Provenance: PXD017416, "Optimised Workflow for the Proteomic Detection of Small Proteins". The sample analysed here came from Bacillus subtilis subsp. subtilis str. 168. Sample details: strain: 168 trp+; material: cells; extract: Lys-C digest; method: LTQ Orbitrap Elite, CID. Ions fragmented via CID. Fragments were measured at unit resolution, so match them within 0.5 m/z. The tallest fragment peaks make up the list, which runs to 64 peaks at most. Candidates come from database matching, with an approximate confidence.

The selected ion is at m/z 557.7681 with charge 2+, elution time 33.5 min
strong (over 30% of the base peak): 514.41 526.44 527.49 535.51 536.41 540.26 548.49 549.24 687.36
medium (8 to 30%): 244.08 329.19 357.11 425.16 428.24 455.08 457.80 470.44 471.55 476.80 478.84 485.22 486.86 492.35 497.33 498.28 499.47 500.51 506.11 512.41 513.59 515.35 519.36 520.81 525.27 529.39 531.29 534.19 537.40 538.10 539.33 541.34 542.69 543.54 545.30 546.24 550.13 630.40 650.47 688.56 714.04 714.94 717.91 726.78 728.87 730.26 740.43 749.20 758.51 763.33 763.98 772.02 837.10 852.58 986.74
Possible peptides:
1. (carb)-EALAGSAGHMK (probable)
Error: -1.8 ppm; Share of listed intensity explained: 20%; From protein: Putative ribosomal RNA large subunit methyltransferase YwbD (ywbD, P39587); Position in protein: 24-34; Protein's organism: Bacillus subtilis; Precursor neutral mass: 1113.522 Da
Interpreted peaks:
mz,ion
630.40,y6
687.36,y7
758.51,y8
244.08,b2
357.11,b3
428.24,b4
485.22,b5
329.19,a3
548.49,precursor-18^2